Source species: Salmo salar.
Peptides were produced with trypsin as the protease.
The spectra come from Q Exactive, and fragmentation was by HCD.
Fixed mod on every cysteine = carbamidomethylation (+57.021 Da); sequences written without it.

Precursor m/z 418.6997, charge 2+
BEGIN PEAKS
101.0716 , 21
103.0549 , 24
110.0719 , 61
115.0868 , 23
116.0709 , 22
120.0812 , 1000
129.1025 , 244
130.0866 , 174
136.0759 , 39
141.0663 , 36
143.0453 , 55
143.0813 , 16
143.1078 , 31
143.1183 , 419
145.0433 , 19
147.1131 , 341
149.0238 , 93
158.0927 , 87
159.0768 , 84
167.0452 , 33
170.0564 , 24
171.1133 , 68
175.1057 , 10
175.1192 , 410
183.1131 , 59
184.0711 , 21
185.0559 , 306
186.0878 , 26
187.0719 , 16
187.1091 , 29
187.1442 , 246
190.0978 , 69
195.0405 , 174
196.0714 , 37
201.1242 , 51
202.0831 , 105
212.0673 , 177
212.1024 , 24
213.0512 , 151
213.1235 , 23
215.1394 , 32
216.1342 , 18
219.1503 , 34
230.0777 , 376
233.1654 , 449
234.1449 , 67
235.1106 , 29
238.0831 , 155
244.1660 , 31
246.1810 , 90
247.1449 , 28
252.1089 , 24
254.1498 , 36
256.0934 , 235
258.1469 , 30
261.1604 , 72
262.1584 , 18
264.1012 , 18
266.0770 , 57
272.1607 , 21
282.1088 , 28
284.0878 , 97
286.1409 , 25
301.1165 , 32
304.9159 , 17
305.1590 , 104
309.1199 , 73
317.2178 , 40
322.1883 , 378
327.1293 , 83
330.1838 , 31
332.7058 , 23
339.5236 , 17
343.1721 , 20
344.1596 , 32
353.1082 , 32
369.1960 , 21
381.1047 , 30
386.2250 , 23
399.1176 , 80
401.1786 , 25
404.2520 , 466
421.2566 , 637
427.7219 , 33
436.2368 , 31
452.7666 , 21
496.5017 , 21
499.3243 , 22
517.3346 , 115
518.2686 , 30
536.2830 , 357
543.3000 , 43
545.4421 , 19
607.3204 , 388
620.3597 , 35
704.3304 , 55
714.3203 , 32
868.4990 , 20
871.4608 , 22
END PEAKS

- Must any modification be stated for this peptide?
  Negative.

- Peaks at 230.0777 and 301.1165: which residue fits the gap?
  The difference is 71.0388, which corresponds to alanine (A), residue mass 71.0371.

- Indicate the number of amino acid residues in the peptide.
  It contains 7 residues.

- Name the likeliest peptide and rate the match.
  DNADVFR, firm, 99%

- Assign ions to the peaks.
  imm. F = 120.0812 | y1-NH3 = 158.0927 | int AD-CO = 159.0768 | y1 = 175.1192 | int NA = 186.0878 | int AD = 187.0719 | a2 = 202.0831 | b2-H2O = 212.0673 | b2-NH3 = 213.0512 | int VF-CO = 219.1503 | b2 = 230.0777 | int VF = 247.1449 | b3-NH3 = 284.0878 | int ADV = 286.1409 | b3 = 301.1165 | y2-NH3 = 305.1590 | y2 = 322.1883 | b4-NH3 = 399.1176 | y3 = 421.2566 | y4-H2O = 518.2686 | y4 = 536.2830 | y5 = 607.3204

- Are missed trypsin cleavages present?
  It has none.

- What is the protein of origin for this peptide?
  Complement C5 isoform X1 (c5, A0A1S3PRG9), residues 645 to 651.

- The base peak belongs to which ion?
  The peak at m/z 120.0812 is the ion imm. F, which here means the immonium ion of phenylalanine.

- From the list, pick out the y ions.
  y1, y2, y3, y4 and y5.